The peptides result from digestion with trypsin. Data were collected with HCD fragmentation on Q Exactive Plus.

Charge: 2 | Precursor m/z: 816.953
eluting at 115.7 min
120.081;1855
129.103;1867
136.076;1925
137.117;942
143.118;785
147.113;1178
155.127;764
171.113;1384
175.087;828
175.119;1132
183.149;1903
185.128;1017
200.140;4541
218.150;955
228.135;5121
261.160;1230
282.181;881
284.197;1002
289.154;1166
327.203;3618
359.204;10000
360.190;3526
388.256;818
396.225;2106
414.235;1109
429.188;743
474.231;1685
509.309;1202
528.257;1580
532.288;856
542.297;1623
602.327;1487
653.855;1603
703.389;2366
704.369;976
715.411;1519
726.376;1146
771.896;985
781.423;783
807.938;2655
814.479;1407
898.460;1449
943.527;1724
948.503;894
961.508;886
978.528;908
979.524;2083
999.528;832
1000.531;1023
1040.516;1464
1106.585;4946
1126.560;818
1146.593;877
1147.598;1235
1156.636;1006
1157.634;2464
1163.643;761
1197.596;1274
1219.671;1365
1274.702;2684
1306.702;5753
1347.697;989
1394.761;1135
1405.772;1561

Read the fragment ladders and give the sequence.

The 2+ precursor ion, m/z 816.953, has neutral mass 1631.891 Da.

Here is the y series, read from the C-terminus and starting from water plus a proton (19.018):
y1 175.119: +156.101 = R
y3 359.204: +184.085 = a gap consistent with P + S
y4 474.231: +115.027 = D
y5 602.327: +128.096 = K
y6 715.411: +113.084 = L/I
y7 814.479: +99.068 = V
y8 943.527: +129.048 = E
y9 1106.585: +163.058 = Y
y10 1219.671: +113.086 = L/I
y11 1306.702: +87.031 = S
y12 1405.772: +99.070 = V
Taking the last y ion from MH+ leaves 227.13 = a gap consistent with A + R, or L/I + N, or Q + V

From the N-terminus, the b series, with one proton (1.007) as its origin:
b2 228.135: +227.128 = a gap consistent with A + R, or L/I + N, or Q + V
b3 327.203: +99.068 = V
b4 414.235: +87.032 = S
b? 1274.702: +860.467 = a gap, not read here
MH+ - H2O - last b ion: 340.19 = a gap, not read here

These singly charged ions give only part of the sequence: (227.128 Da)VSLYEVLKD(184.085 Da)R. Read L as L or I.

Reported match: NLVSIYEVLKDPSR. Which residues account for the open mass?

NL weighs 227.127, for the gap of 227.128.
PS weighs 184.085, for the gap of 184.085.
Peptide mass: 1631.888 Da (calculated).

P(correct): 99%
Fragment ions: y1+ +R = 175.119; y3+ +PS = 359.204; y4+ +D = 474.231; y5+ +K = 602.327; y6+ +L = 715.411; y7+ +V = 814.479; y8+ +E = 943.527; y9+ +Y = 1106.585; y10+ +I = 1219.671; y11+ +S = 1306.702; y11++ = 653.855; y12+ +V = 1405.772; y12++ = 703.389; b2+ +NL = 228.135; b3+ +V = 327.203; b4+ +S = 414.235; b11+ = 1274.702; b4-H2O+ = 396.225; b5-H2O+ = 509.309; a2+ = 200.140; Y immonium = 136.076